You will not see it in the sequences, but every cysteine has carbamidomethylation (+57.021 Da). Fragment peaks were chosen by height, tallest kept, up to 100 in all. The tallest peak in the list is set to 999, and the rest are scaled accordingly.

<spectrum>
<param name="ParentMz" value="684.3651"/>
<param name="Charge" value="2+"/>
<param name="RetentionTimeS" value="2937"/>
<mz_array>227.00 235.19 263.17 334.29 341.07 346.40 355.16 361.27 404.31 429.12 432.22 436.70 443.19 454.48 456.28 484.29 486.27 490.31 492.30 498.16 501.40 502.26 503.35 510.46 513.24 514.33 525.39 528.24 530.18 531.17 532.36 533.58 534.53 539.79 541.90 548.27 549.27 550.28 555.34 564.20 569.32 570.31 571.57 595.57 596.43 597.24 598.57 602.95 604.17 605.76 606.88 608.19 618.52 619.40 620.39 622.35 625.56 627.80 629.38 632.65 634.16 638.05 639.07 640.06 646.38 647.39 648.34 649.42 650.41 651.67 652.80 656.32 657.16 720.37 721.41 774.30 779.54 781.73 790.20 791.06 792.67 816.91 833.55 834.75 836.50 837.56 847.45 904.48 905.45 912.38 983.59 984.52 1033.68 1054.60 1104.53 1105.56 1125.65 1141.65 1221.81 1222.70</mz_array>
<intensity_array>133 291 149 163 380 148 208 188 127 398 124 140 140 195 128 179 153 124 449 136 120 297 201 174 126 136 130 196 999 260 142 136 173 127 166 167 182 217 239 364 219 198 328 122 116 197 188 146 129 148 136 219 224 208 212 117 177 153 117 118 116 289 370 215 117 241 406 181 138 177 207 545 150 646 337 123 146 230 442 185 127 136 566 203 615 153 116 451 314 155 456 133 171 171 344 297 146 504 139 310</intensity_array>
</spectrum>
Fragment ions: 404.31 (y4), 779.54 (y7), 836.50 (y8), 983.59 (y9), 492.30 (y9(2+)), 1054.60 (y10), 1141.65 (y11), 571.57 (y11(2+)), 1221.81 (b12), 514.33 (b5-H2O), 847.45 (b8-H2O), 1104.53 (b11-H2O), 837.56 (y8 13C), 984.52 (y9 13C), 1105.56 (b11-H2O 13C)
Ranked matches:
* LLSAFGM(+15.99)EVTGVK (0.99)
Mods: oxidation on M7
Chemical formula: C61H102N14O19S
Theoretical neutral mass: 1366.7166 Da
Intensity explained: 18%
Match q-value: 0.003
Precursor neutral mass: 1366.716 Da

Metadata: Taxonomy: Trypanosoma cruzi Dm28c. Experimental condition: strain: Dm28c; genotype: wild type. The digesting enzyme was trypsin. Mass spectrometer: LTQ Orbitrap XL ETD. Expect fragment mass errors of up to 0.5 m/z.